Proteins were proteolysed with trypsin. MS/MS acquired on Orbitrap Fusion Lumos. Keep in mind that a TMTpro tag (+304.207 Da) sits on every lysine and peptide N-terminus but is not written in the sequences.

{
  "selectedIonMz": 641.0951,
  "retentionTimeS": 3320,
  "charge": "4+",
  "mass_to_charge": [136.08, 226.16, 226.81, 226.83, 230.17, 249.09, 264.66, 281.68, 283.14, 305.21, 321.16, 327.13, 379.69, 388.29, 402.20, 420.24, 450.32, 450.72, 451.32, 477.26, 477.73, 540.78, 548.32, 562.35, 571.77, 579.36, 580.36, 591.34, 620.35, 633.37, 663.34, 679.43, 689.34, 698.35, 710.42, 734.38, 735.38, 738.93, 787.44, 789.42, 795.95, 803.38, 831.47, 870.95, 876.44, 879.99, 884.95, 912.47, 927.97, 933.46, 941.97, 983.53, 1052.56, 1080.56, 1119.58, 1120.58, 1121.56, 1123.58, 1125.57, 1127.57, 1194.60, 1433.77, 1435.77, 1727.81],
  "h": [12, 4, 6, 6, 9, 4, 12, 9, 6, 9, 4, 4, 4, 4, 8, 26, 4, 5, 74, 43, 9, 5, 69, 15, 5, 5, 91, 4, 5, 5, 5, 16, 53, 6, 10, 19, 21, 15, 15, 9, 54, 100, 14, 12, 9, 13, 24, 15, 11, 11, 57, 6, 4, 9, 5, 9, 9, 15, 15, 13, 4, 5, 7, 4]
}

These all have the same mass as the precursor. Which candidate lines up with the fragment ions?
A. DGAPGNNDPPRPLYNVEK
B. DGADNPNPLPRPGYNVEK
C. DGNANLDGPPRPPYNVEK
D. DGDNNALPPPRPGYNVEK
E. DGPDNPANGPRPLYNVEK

E (DGPDNPANGPRPLYNVEK). Per candidate, the matched b and y ions number 10 for A, 9 for B, 8 for C, 8 for D and 16 for E.

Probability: 99%
Labelled peaks: 136.08 = Y immonium | 226.16 = y1 2+ | 281.68 = y2-H2O 2+ | 283.14 = internal NPA | 305.21 = tag ion | 327.13 = internal PDN | 420.24 = b1 | 451.32 = y1 | 477.26 = b2 | 562.35 = y2-H2O | 580.36 = y2 | 679.43 = y3 | 689.34 = b4 | 698.35 = b11 2+ | 710.42 = y9 2+ | 738.93 = y10 2+ | 787.44 = y11-NH3 2+ | 795.95 = y11 2+ | 803.38 = b5 | 831.47 = y12 2+ | 876.44 = b14-NH3 2+ | 879.99 = y13 2+ | 884.95 = b14 2+ | 933.46 = b15-NH3 2+ | 941.97 = b15 2+
Apparently also in the isolation window: LSDDPIYR/2 at m/z 641.85, with 548.32 = y4 | 620.35 = b3 | 663.34 = y5 | 735.38 = b4